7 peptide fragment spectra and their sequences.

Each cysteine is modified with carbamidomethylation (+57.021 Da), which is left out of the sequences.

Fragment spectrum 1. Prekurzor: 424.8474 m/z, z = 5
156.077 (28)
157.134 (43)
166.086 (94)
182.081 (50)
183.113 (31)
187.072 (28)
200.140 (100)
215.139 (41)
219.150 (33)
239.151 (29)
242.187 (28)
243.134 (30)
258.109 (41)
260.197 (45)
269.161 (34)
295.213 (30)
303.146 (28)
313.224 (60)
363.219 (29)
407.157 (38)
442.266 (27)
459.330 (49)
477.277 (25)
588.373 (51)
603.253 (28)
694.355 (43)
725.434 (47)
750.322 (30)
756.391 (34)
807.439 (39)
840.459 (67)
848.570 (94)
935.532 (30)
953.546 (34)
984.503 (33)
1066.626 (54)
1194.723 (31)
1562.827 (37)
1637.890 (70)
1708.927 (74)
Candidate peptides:
#1 VAKIAGEEQKLIDHEAKIK (0.99)
Explained intensity: 44%
Fragment matches: 242.187 = y2-H2O | 258.109 = int AGE | 260.197 = y2 | 313.224 = int AKI | 363.219 = y6^2+ | 442.266 = int EAKI | 459.330 = y4 | 477.277 = y8^2+ | 588.373 = y5 | 725.434 = y6 | 840.459 = y7 | 935.532 = y8-H2O | 953.546 = y8 | 1066.626 = y9 | 1194.723 = y10 | 1637.890 = y14 | 1708.927 = y15

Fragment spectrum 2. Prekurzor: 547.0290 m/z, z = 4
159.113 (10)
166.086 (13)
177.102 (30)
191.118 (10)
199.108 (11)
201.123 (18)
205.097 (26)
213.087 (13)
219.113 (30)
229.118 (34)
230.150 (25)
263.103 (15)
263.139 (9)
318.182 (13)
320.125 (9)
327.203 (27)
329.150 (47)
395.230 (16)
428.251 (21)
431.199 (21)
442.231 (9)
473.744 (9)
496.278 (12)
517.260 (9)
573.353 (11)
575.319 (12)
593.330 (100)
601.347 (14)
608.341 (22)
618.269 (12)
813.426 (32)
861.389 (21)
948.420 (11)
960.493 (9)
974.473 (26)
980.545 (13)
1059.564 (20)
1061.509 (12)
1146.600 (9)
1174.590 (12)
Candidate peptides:
#1 ARENM[Oxidation]KDIISVGFDPTKTF (0.90)
Explained intensity: 41%
Fragment matches: 166.086 = y1 | 320.125 = int GFD | 327.203 = int PTK | 395.230 = y3 | 428.251 = int PTKT | 431.199 = b7^2+ | 442.231 = int DPTK | 496.278 = y4 | 575.319 = y5-H2O | 593.330 = y5 | 618.269 = b5 | 861.389 = b7 | 974.473 = b8 | 1146.600 = a10 | 1174.590 = b10

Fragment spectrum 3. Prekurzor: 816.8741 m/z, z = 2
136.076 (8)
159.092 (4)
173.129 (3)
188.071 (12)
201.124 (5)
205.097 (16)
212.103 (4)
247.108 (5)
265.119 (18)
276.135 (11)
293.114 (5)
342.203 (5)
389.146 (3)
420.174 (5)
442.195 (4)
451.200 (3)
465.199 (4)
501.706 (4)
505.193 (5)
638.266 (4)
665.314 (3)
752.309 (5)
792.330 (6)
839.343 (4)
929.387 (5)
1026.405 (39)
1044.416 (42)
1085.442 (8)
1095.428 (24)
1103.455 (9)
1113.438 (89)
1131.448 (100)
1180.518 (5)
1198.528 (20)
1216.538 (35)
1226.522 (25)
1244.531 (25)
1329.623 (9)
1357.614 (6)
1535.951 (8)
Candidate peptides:
#1 EYNGGRDHDSIIAW (0.99)
Explained intensity: 78%
Fragment matches: 136.076 = imm. Y | 159.092 = imm. W | 173.129 = int SI-CO | 201.124 = int SI | 205.097 = y1 | 265.119 = a2 | 276.135 = y2 | 293.114 = b2 | 389.146 = b3-H2O | 465.199 = b8^2+ | 792.330 = b7 | 929.387 = b8 | 1026.405 = b9-H2O | 1044.416 = b9 | 1103.455 = a10 | 1113.438 = b10-H2O | 1131.448 = b10 | 1216.538 = a11 | 1226.522 = b11-H2O | 1244.531 = b11 | 1329.623 = a12 | 1357.614 = b12

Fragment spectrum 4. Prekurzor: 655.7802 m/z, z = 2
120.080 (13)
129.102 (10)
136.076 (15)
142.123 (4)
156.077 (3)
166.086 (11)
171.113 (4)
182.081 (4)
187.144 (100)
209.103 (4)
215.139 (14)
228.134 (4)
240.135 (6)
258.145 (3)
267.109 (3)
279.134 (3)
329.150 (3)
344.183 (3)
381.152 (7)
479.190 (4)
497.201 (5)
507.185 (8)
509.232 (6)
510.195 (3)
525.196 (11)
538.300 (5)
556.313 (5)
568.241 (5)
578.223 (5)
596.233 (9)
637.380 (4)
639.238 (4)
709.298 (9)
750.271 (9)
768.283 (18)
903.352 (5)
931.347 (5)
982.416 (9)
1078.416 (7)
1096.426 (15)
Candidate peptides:
#1 TIEEEHAGDYF (0.99)
Explained intensity: 61%
Fragment matches: 120.080 = imm. F | 136.076 = imm. Y | 166.086 = y1 | 187.144 = a2 | 209.103 = int HA | 215.139 = b2 | 267.109 = int EH | 329.150 = y2 | 344.183 = b3 | 381.152 = int HAGD | 525.196 = int EEEH | 709.298 = y6 | 982.416 = b9 | 1078.416 = y9-H2O | 1096.426 = y9

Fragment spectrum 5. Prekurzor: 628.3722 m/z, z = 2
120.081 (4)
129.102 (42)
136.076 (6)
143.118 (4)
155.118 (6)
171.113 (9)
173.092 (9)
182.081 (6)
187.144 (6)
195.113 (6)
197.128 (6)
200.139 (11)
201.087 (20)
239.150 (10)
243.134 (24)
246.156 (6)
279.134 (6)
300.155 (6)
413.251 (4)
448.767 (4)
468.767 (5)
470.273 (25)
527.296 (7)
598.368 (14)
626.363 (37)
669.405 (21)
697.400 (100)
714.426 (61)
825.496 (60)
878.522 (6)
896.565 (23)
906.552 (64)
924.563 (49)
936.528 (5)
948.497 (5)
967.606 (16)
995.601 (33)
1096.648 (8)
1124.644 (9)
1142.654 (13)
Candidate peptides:
#1 VRVDGVAKVAEL (0.99)
Explained intensity: 75%
Fragment matches: 143.118 = int VA-CO | 171.113 = int VA | 173.092 = int AE-CO | 200.139 = int AK | 201.087 = int AE | 239.150 = b2-NH3 | 243.134 = y2-H2O | 300.155 = int VAE | 413.251 = b8^2+ | 470.273 = b4 | 527.296 = b5 | 598.368 = a6 | 626.363 = b6 | 669.405 = a7 | 697.400 = b7 | 825.496 = b8 | 896.565 = a9 | 906.552 = b9-H2O | 924.563 = b9 | 967.606 = a10 | 995.601 = b10 | 1096.648 = a11 | 1124.644 = b11

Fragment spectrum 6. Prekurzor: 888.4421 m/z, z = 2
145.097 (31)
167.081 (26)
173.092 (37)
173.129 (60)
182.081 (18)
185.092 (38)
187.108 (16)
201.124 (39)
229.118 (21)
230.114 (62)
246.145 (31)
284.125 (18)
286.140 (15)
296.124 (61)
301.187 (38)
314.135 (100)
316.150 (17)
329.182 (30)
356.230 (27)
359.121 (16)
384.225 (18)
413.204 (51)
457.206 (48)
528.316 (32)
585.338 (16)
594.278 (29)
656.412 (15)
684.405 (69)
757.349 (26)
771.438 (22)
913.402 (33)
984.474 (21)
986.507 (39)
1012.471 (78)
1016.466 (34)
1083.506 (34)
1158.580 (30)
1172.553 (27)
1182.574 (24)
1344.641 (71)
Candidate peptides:
#1 TAGVKAGVSTNGDADVSLN (0.99)
Explained intensity: 41%
Fragment matches: 145.097 = a2 | 173.092 = b2 | 229.118 = y2-NH3 | 230.114 = b3 | 246.145 = y2 | 286.140 = int ADV | 301.187 = a4 | 316.150 = y3-NH3 | 329.182 = b4 | 356.230 = int AGVK | 359.121 = int GDAD | 528.316 = b6 | 585.338 = b7 | 656.412 = a8 | 684.405 = b8 | 771.438 = b9 | 1158.580 = b13 | 1344.641 = b15

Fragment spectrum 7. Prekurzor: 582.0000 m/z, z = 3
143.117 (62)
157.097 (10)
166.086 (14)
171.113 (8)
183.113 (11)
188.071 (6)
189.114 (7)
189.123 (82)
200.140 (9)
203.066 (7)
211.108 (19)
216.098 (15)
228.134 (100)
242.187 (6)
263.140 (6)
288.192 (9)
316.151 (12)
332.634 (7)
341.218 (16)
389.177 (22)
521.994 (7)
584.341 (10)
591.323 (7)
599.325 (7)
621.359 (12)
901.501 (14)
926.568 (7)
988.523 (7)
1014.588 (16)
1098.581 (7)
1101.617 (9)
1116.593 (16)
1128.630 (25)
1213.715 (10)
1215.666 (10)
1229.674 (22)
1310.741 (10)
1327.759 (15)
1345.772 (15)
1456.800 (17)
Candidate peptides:
#1 VQIKDKTLSDLSQVGL (0.99)
Explained intensity: 56%
Fragment matches: 157.097 = int VG | 171.113 = y2-H2O | 189.123 = y2 | 200.140 = a2 | 203.066 = int SD | 211.108 = b2-NH3 | 216.098 = int SQ | 228.134 = b2 | 242.187 = int IK | 288.192 = y3 | 316.151 = int LSD | 341.218 = b3 | 584.341 = b5 | 621.359 = b11^2+ | 926.568 = b8 | 1128.630 = b10 | 1310.741 = b12-H2O | 1456.800 = b13

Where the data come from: Sample source (organism): Caenorhabditis elegans. Proteins were subjected to digestion with chymotrypsin.